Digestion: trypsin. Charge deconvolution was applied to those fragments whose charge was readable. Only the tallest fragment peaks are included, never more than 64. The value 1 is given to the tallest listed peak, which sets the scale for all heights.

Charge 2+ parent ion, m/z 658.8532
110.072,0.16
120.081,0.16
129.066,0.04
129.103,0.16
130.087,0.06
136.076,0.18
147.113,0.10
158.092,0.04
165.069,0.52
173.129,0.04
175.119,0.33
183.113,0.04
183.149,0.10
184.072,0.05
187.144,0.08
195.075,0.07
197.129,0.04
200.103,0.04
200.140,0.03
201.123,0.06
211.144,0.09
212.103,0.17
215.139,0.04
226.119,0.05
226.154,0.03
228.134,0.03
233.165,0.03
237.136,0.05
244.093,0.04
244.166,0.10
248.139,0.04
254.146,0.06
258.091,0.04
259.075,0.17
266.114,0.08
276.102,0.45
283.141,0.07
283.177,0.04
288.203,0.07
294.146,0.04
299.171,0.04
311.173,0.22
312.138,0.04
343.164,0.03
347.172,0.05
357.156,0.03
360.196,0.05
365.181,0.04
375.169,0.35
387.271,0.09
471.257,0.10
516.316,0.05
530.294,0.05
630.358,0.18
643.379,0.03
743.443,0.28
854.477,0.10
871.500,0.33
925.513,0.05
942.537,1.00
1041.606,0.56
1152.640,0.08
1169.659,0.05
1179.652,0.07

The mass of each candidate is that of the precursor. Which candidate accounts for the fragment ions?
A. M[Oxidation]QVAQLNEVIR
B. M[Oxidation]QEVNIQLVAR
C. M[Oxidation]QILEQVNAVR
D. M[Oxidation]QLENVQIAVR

Answer: A, M[Oxidation]QVAQLNEVIR.

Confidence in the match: 99%
Matched peaks: 158.092 (y1-NH3); 175.119 (y1); 200.103 (AQ internal); 200.140 (QV-CO internal); 212.103 (b2-CH4SO); 228.134 (QV internal); 244.093 (NE internal); 258.091 (b2-H2O); 259.075 (b2-NH3); 276.102 (b2); 288.203 (y2); 299.171 (QVA internal); 311.173 (b3-CH4SO); 343.164 (NEV internal); 347.172 (a3); 357.156 (b3-H2O); 375.169 (b3); 387.271 (y3); 516.316 (y4); 630.358 (y5); 743.443 (y6); 854.477 (y7-NH3); 871.500 (y7); 925.513 (y8-NH3); 942.537 (y8); 1041.606 (y9); 1152.640 (y10-NH3); 1169.659 (y10)